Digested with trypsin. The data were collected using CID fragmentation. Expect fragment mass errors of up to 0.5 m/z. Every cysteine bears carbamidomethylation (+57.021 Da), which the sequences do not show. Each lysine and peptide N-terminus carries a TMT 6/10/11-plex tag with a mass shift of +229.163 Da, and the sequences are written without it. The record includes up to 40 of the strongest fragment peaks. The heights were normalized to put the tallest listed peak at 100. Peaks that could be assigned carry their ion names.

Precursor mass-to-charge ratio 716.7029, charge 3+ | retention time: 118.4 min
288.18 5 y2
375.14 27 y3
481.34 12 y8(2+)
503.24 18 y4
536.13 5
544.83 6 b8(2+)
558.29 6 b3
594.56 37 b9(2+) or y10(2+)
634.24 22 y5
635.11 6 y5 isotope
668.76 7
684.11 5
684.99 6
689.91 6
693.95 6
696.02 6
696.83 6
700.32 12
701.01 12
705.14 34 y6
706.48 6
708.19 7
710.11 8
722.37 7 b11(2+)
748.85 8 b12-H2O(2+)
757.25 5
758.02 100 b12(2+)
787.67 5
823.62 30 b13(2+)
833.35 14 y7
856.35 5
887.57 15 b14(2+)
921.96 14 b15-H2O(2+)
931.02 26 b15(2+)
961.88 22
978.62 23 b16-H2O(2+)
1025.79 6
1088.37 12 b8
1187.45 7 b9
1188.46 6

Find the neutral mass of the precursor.
Evaluating 3 × (m/z − 1.00728) gives 2147.087 Da.

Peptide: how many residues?
17 residues in total.

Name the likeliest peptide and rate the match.
NITGTDEQVQQAMQSLR (0.99)

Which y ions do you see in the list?
y2, y3, y4, y5, y6, y7 and y8.